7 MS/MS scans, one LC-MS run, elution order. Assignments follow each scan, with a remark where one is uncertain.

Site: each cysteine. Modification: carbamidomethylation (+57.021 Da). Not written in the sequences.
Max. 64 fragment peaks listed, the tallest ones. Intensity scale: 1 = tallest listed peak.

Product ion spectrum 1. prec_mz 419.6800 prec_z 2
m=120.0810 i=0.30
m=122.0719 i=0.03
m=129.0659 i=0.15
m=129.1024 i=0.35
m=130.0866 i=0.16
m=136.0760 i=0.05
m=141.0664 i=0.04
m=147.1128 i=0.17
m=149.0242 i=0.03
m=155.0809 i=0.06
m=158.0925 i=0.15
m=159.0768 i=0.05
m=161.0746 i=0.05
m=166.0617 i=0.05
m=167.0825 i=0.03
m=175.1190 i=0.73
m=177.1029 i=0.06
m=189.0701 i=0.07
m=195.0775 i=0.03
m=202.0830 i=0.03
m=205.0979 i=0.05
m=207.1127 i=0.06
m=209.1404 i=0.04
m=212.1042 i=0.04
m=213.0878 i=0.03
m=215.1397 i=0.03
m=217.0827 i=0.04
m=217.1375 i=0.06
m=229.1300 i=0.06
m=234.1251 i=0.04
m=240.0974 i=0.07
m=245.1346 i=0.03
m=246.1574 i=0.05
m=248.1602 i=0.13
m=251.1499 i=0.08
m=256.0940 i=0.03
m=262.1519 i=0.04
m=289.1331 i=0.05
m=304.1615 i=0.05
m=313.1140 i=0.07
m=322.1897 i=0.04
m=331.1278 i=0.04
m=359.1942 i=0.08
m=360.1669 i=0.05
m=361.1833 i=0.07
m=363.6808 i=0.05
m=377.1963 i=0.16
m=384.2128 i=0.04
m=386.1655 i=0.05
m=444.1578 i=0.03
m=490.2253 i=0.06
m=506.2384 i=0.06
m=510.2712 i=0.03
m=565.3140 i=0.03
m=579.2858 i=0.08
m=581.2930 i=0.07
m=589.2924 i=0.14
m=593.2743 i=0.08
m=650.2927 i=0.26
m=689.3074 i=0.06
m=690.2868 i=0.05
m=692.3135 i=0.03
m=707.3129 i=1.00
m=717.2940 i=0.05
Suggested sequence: MGGSEMAR, probability 99%
Chemical formula: C31H55N11O12S2 | Error: -2.2 ppm | Backbone bonds with an ion: 7 of 7 | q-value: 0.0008 | Protein's organism: Mus musculus
Labelled peaks: {"y1-NH3": 158.0925, "a2": 161.0746, "y1": 175.1190, "b2": 189.0701, "internal GGS": 202.0830, "internal SE": 217.0827, "y2-NH3": 229.1300, "y2": 246.1574, "internal GGSE": 331.1278, "y3-NH3": 360.1669, "y3": 377.1963, "b5-H2O": 444.1578, "y4": 506.2384, "y5": 593.2743, "y6": 650.2927, "y7-H2O": 689.3074, "y7-NH3": 690.2868, "y7": 707.3129}

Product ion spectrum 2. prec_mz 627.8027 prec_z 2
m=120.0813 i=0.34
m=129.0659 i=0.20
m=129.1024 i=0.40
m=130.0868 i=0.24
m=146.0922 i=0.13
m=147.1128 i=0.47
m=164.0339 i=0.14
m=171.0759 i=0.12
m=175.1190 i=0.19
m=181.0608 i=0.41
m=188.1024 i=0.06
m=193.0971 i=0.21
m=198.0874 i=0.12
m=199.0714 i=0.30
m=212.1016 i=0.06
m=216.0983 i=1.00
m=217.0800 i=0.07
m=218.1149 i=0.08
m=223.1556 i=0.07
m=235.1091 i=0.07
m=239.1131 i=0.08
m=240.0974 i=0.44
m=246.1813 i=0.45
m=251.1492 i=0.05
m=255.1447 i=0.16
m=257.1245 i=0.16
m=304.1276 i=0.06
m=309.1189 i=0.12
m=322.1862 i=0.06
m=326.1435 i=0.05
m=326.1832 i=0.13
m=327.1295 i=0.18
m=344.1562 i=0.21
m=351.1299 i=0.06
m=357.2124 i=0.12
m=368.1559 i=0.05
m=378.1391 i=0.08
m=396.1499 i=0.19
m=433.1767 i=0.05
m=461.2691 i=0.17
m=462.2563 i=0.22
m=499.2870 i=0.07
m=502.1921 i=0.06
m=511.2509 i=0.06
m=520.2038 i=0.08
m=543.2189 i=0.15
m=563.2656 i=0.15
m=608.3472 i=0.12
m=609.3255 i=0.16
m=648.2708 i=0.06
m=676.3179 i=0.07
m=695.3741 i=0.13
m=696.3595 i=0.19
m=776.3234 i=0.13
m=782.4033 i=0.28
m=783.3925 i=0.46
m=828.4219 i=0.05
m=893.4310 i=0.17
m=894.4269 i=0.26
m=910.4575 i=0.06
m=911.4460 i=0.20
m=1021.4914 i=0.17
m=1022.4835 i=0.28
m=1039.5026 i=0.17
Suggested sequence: SQQQSSFSQ(deam)VK, probability 90%
Chemical formula: C52H83N15O21 | Error: +1.6 ppm | Backbone bonds with an ion: 8 of 10 | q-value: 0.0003
Labelled peaks: {"imm F": 120.0813, "y1-H2O": 129.1024, "y1-NH3": 130.0868, "y1": 147.1128, "a2": 188.1024, "b2-H2O": 198.0874, "b2-NH3": 199.0714, "b2": 216.0983, "internal SQ(deam)": 217.0800, "internal SF": 235.1091, "y2": 246.1813, "internal QQ": 257.1245, "b3-H2O": 326.1435, "b3-NH3": 327.1295, "b3": 344.1562, "y3-H2O": 357.2124, "y4": 462.2563, "y9-H2O 2+": 511.2509, "y5": 609.3255, "y6": 696.3595, "b7-NH3": 776.3234, "y7": 783.3925, "y8-H2O": 893.4310, "y8-NH3": 894.4269, "y8": 911.4460, "y9-H2O": 1021.4914, "y9-NH3": 1022.4835, "y9": 1039.5026}

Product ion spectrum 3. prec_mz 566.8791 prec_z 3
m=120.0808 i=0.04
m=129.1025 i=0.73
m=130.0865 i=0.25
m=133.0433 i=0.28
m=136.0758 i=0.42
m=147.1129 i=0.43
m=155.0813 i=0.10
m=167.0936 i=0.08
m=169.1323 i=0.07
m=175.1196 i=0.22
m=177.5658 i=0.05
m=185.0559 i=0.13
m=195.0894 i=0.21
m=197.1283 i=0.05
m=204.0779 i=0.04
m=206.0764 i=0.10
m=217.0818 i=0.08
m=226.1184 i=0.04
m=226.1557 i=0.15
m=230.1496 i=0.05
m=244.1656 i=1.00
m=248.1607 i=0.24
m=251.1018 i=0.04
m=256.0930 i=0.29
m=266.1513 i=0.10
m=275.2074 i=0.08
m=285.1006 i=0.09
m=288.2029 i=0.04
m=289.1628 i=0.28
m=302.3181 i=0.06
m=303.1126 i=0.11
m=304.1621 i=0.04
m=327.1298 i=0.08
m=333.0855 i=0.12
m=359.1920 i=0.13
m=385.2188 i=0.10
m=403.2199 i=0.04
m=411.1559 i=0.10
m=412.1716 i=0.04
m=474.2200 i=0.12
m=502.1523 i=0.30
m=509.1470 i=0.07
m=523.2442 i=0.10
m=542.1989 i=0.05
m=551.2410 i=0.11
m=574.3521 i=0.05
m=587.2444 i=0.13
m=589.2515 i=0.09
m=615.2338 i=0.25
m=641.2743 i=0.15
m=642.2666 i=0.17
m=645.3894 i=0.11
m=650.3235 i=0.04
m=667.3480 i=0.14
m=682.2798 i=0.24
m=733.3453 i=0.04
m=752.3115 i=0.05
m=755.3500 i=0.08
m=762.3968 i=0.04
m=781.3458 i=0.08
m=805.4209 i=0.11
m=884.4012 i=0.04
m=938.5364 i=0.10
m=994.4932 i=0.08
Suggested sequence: HM(ox)CGLCGDYN(deam)DDPK, probability 95%
Chemical formula: C67H99N19O27S3 | Error: +2.0 ppm | Backbone bonds with an ion: 9 of 13 | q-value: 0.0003 | Protein's organism: Mus musculus
Labelled peaks: {"y1-H2O": 129.1025, "y1-NH3": 130.0865, "imm C(cam)": 133.0433, "imm Y": 136.0758, "y1": 147.1129, "y2-H2O": 226.1557, "y2": 244.1656, "b2": 285.1006, "internal CGD": 333.0855, "y3": 359.1920, "y4": 474.2200, "b4": 502.1523, "b5-CH4SO": 551.2410, "a5": 587.2444, "y5": 589.2515, "b5": 615.2338, "y6": 752.3115}

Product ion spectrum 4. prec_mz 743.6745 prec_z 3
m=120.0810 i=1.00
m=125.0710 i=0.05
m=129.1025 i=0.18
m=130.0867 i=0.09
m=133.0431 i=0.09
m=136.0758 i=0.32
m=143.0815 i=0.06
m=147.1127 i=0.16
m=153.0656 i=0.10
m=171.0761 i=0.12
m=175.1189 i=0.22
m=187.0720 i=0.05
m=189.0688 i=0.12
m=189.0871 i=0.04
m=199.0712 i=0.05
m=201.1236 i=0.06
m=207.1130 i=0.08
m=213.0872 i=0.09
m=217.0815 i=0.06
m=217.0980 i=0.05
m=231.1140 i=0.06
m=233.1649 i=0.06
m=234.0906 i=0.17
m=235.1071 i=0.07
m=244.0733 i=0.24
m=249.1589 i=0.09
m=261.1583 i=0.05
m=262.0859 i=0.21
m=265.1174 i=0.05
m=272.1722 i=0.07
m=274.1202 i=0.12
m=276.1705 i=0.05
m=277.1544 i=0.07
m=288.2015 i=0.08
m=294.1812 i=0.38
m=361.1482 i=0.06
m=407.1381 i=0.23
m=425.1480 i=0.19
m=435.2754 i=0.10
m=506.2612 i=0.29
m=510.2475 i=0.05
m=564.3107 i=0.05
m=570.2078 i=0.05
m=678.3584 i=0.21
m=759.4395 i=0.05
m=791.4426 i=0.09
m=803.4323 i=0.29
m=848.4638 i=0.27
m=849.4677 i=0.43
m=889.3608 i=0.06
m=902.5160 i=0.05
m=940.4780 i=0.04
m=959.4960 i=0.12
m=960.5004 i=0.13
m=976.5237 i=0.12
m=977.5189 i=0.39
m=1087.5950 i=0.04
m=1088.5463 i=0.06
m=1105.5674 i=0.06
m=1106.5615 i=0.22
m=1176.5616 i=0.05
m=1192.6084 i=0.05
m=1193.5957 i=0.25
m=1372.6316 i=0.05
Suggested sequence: CTYLFTASCGQHPSLPDFK, probability 90%
Chemical formula: C99H145N25O30S2 | Error: -0.6 ppm | Backbone bonds with an ion: 7 of 18 | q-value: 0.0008 | Protein's organism: Mus musculus
Labelled peaks: {"imm F": 120.0810, "y1-H2O": 129.1025, "y1-NH3": 130.0867, "a1": 133.0431, "imm Y": 136.0758, "y1": 147.1127, "internal SL": 201.1236, "internal PD": 213.0872, "internal LF-CO": 233.1649, "a2": 234.0906, "b2-H2O": 244.0733, "internal LF": 261.1583, "b2": 262.0859, "internal TY": 265.1174, "y2-H2O": 276.1705, "y2-NH3": 277.1544, "y2": 294.1812, "b3-H2O": 407.1381, "b3": 425.1480, "y4": 506.2612, "y7": 803.4323, "y12": 1372.6316}

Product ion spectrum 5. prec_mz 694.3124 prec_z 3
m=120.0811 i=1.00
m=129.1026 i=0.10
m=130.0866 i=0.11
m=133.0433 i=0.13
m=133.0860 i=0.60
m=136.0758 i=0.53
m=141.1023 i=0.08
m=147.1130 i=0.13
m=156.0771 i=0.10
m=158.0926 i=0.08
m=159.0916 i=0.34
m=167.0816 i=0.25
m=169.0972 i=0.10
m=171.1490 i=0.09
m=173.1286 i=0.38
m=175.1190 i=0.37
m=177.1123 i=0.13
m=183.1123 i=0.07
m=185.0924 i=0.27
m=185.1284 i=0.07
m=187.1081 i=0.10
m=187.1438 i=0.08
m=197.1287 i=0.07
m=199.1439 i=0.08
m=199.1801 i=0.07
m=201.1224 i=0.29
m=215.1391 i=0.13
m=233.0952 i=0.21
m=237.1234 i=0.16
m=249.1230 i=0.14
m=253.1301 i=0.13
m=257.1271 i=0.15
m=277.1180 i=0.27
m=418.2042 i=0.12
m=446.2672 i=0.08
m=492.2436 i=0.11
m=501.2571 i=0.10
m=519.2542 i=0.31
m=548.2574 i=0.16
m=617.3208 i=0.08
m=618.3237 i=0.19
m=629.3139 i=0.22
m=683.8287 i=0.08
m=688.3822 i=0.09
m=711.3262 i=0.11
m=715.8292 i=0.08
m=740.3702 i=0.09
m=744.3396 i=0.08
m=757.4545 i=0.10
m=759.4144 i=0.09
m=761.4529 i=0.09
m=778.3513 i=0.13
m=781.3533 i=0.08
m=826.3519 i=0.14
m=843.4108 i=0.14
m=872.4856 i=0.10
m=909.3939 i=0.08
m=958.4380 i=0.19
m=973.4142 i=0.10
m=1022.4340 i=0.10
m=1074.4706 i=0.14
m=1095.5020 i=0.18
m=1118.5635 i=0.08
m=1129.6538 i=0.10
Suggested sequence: EMFEITGLHDVDQGWM(ox)R as its M+1 isotope, probability 15% / YIRCTSYNIPCTSDMAK as its M+1 isotope, probability 15%
More than one sequence is compatible with the scan.
Labelled peaks (best match): {"imm F": 120.0811, "y1-NH3": 158.0926, "imm W": 159.0916, "y1": 175.1190, "a2": 233.0952, "y4-CH4SO": 501.2571, "y5-CH4SO": 629.3139, "y12-CH4SO 2+": 683.8287, "y12 2+": 715.8292, "y6-CH4SO": 744.3396, "b14-NH3 2+": 778.3513, "y7-CH4SO": 843.4108, "y8-CH4SO": 958.4380, "y8": 1022.4340, "y9-CH4SO": 1095.5020}

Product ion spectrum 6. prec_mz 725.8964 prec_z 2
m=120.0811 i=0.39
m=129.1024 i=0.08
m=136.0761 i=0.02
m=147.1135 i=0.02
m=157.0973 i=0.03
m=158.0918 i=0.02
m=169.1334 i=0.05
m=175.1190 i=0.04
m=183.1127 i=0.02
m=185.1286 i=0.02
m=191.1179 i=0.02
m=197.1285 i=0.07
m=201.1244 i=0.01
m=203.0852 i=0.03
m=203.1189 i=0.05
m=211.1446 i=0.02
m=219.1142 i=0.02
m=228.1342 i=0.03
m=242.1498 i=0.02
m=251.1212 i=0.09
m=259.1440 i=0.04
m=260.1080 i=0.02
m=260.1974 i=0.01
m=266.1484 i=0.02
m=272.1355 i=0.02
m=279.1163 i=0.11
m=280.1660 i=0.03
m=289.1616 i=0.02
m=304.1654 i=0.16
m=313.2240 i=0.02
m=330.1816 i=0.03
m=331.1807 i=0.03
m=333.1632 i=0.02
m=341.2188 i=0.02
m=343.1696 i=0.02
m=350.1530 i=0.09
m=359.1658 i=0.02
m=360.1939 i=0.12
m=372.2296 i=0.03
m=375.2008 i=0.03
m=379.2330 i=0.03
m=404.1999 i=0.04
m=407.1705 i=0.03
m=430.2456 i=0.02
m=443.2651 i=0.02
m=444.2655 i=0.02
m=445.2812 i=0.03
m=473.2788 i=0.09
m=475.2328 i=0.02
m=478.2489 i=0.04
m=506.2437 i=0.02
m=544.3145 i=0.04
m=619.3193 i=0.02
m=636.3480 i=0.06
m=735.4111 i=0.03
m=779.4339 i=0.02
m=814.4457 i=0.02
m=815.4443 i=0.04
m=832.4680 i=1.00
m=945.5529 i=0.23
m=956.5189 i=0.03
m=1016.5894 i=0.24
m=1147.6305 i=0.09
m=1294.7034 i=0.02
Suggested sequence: GVFMALPVYLAGGR, probability 99%
Chemical formula: C68H107N17O16S | Error: -1.4 ppm | Backbone bonds with an ion: 10 of 13 | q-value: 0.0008 | Protein's organism: Mus musculus
Labelled peaks: {"imm F": 120.0811, "a2": 129.1024, "imm Y": 136.0761, "b2": 157.0973, "y1-NH3": 158.0918, "internal PV-CO": 169.1334, "y1": 175.1190, "internal AL": 185.1286, "internal PV": 197.1285, "internal MA": 203.0852, "internal LP": 211.1446, "internal LAG": 242.1498, "internal FM-CO": 251.1212, "y3-NH3": 272.1355, "internal FM": 279.1163, "y3": 289.1616, "b3": 304.1654, "y4-NH3": 343.1696, "internal FMA": 350.1530, "internal PVY": 360.1939, "y5": 473.2788, "a5": 478.2489, "b5": 506.2437, "internal PVYLA": 544.3145, "y6": 636.3480, "y7": 735.4111, "b8": 815.4443, "y8": 832.4680, "y9": 945.5529, "y10": 1016.5894, "y11": 1147.6305, "y12": 1294.7034}

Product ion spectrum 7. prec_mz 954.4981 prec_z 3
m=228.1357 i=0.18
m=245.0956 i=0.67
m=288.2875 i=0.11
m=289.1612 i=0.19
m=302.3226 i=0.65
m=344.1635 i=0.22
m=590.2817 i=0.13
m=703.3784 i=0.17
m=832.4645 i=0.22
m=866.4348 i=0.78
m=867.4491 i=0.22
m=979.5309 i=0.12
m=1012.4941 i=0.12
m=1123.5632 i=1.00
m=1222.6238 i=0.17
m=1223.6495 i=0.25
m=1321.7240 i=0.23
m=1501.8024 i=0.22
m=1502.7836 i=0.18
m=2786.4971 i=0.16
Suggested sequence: GPQVTVDSEVVALPM(ox)VVGSIYITAENR as its M+1 isotope, probability 60% / GPQVTVDSEVVALP(ox)MVVGSIYITAENR as its M+1 isotope, probability 30%
The peaks do not settle the modification site.
Protein's organism: Mus musculus
Labelled peaks (best match): {"internal QV": 228.1357, "internal PM(ox)": 245.0956, "y2": 289.1612, "internal PM(ox)V": 344.1635, "y5": 590.2817, "y6": 703.3784, "y7": 866.4348, "y8": 979.5309, "b10": 1012.4941, "y10": 1123.5632, "y11": 1222.6238, "y12": 1321.7240, "y14-CH4SO": 1501.8024}

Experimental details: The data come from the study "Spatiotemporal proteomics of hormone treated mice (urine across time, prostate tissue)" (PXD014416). Sampled organism(s): Mus musculus. Sample conditions: material: prostate; treatment: untreated; time: 8 weeks. Proteins were cut into peptides with trypsin. The spectra come from Q Exactive, and fragmentation was by HCD.